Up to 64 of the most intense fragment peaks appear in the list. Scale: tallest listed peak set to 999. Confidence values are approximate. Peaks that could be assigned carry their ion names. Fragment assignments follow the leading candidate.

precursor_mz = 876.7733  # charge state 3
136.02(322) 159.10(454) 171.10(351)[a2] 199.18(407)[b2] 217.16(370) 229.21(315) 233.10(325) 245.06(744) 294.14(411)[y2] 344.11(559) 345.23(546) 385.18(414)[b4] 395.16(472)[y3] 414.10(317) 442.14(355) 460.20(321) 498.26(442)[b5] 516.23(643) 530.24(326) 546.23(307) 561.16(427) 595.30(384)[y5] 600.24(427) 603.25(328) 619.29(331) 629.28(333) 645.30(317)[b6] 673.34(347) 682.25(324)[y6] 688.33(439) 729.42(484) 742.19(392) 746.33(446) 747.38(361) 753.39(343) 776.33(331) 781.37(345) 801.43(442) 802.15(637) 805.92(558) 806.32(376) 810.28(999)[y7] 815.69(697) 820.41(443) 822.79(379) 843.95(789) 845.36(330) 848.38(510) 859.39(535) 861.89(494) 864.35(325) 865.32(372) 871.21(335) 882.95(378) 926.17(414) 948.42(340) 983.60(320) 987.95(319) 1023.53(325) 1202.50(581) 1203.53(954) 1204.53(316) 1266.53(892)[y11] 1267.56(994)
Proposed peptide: VVGELFGSGQM(+15.99)QLPFVLQSAETM(+15.99)K [90%]
Mods: oxidation on M11 and oxidation on M23; Calculated mass: 2627.2975 Da; Mass error: +0.2 ppm; Intensity explained: 19%; Bonds covered: 10 of 23; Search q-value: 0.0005; From protein: Methionine synthase (Tery_2492, Q111X5); Species: Trichodesmium erythraeum; Residues whose order the peaks leave open: G3-E4, G7-L13, P14-L17, A20-E21, M23-K24

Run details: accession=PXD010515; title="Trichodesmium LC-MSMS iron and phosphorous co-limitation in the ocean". This sample is of Trichodesmium erythraeum IMS101 origin. Experimental condition: strain: IMS101. The proteins underwent trypsin digestion. Spectrometer: Orbitrap Fusion. Fragments were measured at unit resolution, so match them within 0.5 m/z.